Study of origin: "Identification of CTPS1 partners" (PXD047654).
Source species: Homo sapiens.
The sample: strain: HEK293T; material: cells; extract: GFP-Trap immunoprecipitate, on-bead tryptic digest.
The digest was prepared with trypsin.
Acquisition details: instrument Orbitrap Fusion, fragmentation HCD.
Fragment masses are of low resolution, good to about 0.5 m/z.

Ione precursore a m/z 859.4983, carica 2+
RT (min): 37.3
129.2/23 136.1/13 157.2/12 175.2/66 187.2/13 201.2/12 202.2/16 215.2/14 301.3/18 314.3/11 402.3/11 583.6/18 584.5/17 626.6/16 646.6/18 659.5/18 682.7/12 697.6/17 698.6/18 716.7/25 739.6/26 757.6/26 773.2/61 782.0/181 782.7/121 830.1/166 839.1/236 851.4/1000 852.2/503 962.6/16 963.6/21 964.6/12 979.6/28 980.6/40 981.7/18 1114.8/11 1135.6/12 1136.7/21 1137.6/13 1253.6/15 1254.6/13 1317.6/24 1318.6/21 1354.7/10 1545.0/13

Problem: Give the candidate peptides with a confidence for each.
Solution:
1. TIVIRRDYLHYIR - 98%

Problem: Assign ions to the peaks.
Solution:
ion	m/z
prec-17^2	851.4
y1	175.2
y7	979.6
b6	739.6

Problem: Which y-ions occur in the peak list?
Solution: y1 and y7.

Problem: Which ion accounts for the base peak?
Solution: That's prec-17^2 at m/z 851.4, in other words the whole peptide after loss of ammonia.

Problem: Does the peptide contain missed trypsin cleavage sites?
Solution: 2, C-terminal to R5 and R6.